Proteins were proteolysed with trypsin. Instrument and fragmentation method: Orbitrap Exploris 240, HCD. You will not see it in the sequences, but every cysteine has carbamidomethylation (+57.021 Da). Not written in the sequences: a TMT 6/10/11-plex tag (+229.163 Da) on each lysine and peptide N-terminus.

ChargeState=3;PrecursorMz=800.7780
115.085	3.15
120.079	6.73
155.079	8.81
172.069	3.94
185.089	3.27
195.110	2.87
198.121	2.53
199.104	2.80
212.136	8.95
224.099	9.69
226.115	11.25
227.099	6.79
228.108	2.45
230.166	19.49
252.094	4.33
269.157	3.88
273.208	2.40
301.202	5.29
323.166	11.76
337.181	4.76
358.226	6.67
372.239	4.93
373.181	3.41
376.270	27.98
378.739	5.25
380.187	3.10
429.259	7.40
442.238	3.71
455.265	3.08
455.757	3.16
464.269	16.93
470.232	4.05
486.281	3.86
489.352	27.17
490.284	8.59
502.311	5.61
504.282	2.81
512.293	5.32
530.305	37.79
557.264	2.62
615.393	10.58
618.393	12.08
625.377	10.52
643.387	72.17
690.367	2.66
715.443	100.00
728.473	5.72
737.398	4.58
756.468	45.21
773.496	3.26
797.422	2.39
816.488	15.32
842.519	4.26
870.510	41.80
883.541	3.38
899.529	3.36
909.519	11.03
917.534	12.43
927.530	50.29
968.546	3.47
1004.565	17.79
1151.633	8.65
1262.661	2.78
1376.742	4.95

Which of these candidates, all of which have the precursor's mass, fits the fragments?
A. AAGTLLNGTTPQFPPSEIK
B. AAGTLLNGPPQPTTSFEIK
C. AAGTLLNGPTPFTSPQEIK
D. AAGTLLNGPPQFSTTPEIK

D
Per candidate, the matched b and y ions number 13 for A, 14 for B, 13 for C and 19 for D.

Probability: 0.99
Labelled peaks:
F immonium: 120.079
GP internal: 155.079
NG internal: 172.069
PP internal: 195.110
PQ-CO internal: 198.121
TP internal: 199.104
PQ internal: 226.115
PE internal: 227.099
cleaved tag: 230.166
a1: 273.208
b1: 301.202
PPQ internal: 323.166
y4++: 358.226
b2: 372.239
PQF internal: 373.181
y1: 376.270
GPPQ internal: 380.187
b3: 429.259
PPQF internal: 470.232
y2: 489.352
a4: 502.311
b4-H2O: 512.293
b4: 530.305
PPQFS internal: 557.264
a5: 615.393
y3: 618.393
b5-H2O: 625.377
b5: 643.387
y4: 715.443
a6: 728.473
y11++: 737.398
b6: 756.468
y5: 816.488
a7: 842.519
b7: 870.510
y6-H2O: 899.529
b8-H2O: 909.519
y6: 917.534
b8: 927.530
y7: 1004.565
y8: 1151.633
y9-NH3: 1262.661
y10: 1376.742